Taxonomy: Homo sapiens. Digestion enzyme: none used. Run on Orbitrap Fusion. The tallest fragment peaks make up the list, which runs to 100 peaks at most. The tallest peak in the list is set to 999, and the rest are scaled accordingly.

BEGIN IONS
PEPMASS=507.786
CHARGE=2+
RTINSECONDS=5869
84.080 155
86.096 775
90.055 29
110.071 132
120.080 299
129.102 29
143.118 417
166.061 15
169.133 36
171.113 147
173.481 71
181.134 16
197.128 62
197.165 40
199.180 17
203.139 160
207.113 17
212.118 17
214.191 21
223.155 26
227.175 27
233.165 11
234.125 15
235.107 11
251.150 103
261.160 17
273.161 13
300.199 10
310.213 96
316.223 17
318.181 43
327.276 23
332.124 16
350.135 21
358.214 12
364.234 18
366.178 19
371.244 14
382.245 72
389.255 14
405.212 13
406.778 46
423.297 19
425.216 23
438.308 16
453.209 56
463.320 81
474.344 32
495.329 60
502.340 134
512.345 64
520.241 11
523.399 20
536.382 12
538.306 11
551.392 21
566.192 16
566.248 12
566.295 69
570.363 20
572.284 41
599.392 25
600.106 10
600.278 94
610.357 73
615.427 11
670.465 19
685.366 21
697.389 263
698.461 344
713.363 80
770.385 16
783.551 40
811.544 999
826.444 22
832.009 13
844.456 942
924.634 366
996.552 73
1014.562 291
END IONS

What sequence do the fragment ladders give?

Precursor m/z 507.786 at 2+ works out to 1013.557 Da neutral mass.

Take water plus a proton (19.018) as the start and read the y series from the C-terminus:
y(n) 382.245: +363.227 = an open gap
y(n) 495.329: +113.084 = L/I
y(n) 610.357: +115.028 = D
y(n) 697.389: +87.032 = S
y(n) 844.456: +147.067 = F
Between the last y ion and the whole peptide (MH+): 170.11 = a gap (could be A + V, or G + L/I, in either order)

Here is the b series, read from the N-terminus and starting from a proton (1.007):
b2 171.113: +170.106 = a gap (could be A + V, or G + L/I, in either order)
b3 318.181: +147.068 = F
b4 405.212: +87.031 = S
b5 520.241: +115.029 = D
b7 770.385: +250.144 = a gap (could be H + L/I, in either order)
(MH+ - H2O) less the final b ion: 226.17 = maybe L/I + L/I

Joining the ladders at b 770.385 and y 382.245: 137.06 = H

Putting the steps together: {170.106}FSDLH{226.17}. This is not a full sequence. L stands for leucine or isoleucine, which have the same mass.

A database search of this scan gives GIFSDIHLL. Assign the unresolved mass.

170.106 = GI (calculated 170.106)
226.17 = LL (calculated 226.168)
Its calculated mass is 1013.555 Da, and the precursor gives 1013.557.

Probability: 0.99
Assignments: imm(L/I) (86.096), imm(H) (110.071), imm(F) (120.080), a2 (143.118), b2 (171.113), internal FS-CO (207.113), internal IH-CO (223.155), y2-H2O (227.175), internal IF-CO (233.165), internal FS (235.107), internal IH (251.150), internal IF (261.160), b3 (318.181), internal FSD-H2O (332.124), internal FSD (350.135), y3-H2O (364.234), internal DIH (366.178), y3 (382.245), b4 (405.212), internal SDIH (453.209), y4 (495.329), b5 (520.241), y5 (610.357), y6 (697.389), b7 (770.385), y7-H2O (826.444), y7 (844.456), precursor (1014.562)